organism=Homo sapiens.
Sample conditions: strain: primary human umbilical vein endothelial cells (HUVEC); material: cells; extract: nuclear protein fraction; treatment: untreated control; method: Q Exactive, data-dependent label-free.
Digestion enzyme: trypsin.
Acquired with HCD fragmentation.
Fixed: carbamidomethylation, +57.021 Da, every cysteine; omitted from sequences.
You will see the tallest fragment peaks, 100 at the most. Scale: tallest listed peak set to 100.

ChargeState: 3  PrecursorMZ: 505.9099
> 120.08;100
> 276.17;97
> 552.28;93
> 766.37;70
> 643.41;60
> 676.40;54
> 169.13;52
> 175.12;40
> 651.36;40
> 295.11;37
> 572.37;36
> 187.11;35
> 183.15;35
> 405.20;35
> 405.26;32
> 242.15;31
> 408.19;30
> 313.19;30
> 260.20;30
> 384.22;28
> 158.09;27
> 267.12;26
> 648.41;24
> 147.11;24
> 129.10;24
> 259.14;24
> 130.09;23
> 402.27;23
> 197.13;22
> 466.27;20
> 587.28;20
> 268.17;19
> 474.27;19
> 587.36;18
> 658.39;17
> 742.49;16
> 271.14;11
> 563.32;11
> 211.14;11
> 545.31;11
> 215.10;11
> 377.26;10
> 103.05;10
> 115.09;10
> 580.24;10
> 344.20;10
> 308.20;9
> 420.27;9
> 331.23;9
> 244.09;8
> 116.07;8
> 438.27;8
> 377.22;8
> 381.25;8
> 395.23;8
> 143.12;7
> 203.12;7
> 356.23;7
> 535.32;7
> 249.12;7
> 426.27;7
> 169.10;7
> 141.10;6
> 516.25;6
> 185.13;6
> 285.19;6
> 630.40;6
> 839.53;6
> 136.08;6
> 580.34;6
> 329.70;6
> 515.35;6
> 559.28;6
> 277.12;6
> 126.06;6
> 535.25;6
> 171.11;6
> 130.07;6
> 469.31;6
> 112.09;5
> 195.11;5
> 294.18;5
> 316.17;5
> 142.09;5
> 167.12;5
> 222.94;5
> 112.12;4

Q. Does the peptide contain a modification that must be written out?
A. Yes, this peptide has oxidation on M1.

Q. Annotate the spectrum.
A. y1 at 175.12, y2 at 276.17, y3 at 405.20, y4 at 552.28, y6 at 766.37, b2 at 295.11, b3 at 408.19, b5 at 580.24, y1-NH3 at 158.09, y2-NH3 at 259.14, y4-NH3 at 535.25, b3-CH4SO at 344.20, b6-CH4SO at 587.28, a2 at 267.12, int GDA at 244.09, imm(R-NH3) at 112.09, imm(F) at 120.08

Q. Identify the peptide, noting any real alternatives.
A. M(+15.99)FLGDAVDVFETR, very strong